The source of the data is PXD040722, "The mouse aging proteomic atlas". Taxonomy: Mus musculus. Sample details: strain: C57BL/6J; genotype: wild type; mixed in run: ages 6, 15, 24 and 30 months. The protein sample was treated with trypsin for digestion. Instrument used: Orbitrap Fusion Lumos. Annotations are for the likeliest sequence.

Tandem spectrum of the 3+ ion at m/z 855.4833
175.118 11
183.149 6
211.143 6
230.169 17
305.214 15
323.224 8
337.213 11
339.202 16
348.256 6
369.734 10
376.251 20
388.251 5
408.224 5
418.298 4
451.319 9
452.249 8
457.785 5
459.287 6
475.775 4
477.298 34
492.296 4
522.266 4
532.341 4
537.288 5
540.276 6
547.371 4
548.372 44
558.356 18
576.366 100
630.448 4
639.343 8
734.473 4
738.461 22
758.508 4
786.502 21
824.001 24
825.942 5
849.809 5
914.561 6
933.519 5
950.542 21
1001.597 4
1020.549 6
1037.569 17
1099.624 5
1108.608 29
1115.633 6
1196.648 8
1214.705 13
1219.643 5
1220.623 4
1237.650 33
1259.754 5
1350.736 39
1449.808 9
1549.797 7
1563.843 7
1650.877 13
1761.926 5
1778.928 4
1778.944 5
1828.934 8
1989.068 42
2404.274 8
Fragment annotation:
* 175.118 = y1
* 183.149 = internal-PL-CO
* 211.143 = internal-PL
* 305.214 = cleaved tag
* 339.202 = internal-PLQ
* 348.256 = a1
* 369.734 = y3 2+
* 376.251 = b1
* 459.287 = b2-H2O
* 475.775 = y5 2+
* 477.298 = b2
* 540.276 = internal-PLQSN
* 548.372 = a3
* 558.356 = b3-H2O
* 576.366 = b3
* 639.343 = internal-PLQSNV
* 738.461 = y3
* 758.508 = a5
* 786.502 = b5
* 825.942 = y12 2+
* 849.809 = precursor-NH3 3+
* 914.561 = b6
* 933.519 = y5-NH3
* 950.542 = y5
* 1001.597 = b7
* 1020.549 = y6-NH3
* 1037.569 = y6
* 1108.608 = y7
* 1115.633 = b8
* 1214.705 = b9
* 1219.643 = y8-H2O
* 1220.623 = y8-NH3
* 1237.650 = y8
* 1350.736 = y9
* 1449.808 = y10
* 1563.843 = y11
* 1650.877 = y12
* 1778.944 = y13
* 1989.068 = y15
Suggested sequence: [TMTpro]-ATVPLQSNVIEASPDMK[TMTpro]R
P(correct): 99%
Not ruled out: none found
Formula: C99[13C]14H192N26[15N]4O34S | Monoisotopic mass: 2563.4289 Da | Precursor mass error: -0.3 ppm | Share of listed intensity explained: 78% | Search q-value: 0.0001 | Precursor neutral mass: 2563.428 Da